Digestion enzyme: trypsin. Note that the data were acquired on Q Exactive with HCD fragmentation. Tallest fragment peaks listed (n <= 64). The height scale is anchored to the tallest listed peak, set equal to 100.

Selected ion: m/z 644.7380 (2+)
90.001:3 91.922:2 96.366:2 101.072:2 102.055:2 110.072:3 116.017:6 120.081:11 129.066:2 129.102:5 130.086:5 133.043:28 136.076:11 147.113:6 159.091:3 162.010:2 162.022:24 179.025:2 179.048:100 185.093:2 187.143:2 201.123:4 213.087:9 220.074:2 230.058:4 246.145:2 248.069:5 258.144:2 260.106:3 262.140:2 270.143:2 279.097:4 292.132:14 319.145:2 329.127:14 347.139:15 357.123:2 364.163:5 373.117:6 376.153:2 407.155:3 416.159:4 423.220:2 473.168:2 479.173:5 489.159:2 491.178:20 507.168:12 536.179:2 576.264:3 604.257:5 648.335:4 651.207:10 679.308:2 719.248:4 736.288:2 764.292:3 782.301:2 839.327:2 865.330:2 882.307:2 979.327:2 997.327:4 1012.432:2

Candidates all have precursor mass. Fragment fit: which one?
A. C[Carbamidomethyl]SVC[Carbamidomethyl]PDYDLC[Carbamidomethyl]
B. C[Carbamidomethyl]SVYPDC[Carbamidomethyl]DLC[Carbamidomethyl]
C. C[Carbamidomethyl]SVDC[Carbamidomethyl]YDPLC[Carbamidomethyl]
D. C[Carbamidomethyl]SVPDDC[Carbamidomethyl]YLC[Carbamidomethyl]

A = C[Carbamidomethyl]SVC[Carbamidomethyl]PDYDLC[Carbamidomethyl]. A count of matched b and y ions gives 10 for A, 7 for B, 5 for C and 5 for D.

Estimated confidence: 99%
Annotation:
179.048 → y1
292.132 → y2
407.155 → y3
782.301 → y6
248.069 → b2
347.139 → b3
507.168 → b4
719.248 → b6
882.307 → b7
997.327 → b8
764.292 → y6-H2O
230.058 → b2-H2O
329.127 → b3-H2O
489.159 → b4-H2O
979.327 → b8-H2O
133.043 → a1
220.074 → a2
319.145 → a3
479.173 → a4
185.093 → PD-CO internal
213.087 → PD internal
260.106 → VC[Carbamidomethyl] internal
279.097 → DY internal
373.117 → C[Carbamidomethyl]PD internal
491.178 → PDYD internal
536.179 → C[Carbamidomethyl]PDY internal
604.257 → PDYDL internal
136.076 → Y immonium